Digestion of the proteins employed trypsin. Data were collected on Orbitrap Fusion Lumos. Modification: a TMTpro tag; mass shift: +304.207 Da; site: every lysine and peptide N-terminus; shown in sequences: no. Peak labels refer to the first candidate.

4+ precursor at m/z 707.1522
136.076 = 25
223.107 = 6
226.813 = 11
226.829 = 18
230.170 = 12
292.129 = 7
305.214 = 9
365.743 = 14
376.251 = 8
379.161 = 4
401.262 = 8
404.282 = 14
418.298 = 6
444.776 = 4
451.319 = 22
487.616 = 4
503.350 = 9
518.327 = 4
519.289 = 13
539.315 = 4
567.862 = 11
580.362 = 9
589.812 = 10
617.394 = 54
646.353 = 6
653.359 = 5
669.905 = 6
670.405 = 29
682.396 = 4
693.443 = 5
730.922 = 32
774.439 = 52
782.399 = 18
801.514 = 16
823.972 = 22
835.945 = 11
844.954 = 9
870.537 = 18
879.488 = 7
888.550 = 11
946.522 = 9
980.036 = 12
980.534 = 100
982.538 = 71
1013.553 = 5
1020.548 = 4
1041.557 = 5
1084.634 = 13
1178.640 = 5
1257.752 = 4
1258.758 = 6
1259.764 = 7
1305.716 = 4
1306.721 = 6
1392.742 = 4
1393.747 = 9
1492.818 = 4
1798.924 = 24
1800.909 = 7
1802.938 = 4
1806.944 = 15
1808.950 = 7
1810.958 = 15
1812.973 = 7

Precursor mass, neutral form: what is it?
With 1.00728 as the proton mass, (m/z − 1.00728) × 4 = 2824.580 Da.

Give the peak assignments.
ion	m/z
Imm-Y	136.076
whole tag	305.214
internal SYQ	379.161
b1+	404.282
y1+	451.319
y10+++	487.616
b2+	503.350
y6++	518.327
y7++	567.862
y2+	580.362
b3+	617.394
y9++	682.396
y10++	730.922
y11++	774.439
b5+	801.514
y12++	823.972
b6-H2O+	870.537
y13-NH3++	879.488
b6+	888.550

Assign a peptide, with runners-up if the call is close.
VVNIASYQVSPNDVVSIREK
Chance of being right: 99%
Likely interfering peptide: AYNEVRPFFIEK, 3+, precursor 707.74. Ions: b2+ 539.315, b3+ 653.359, y3+ 693.443, b4+ 782.399, y6+ 1084.634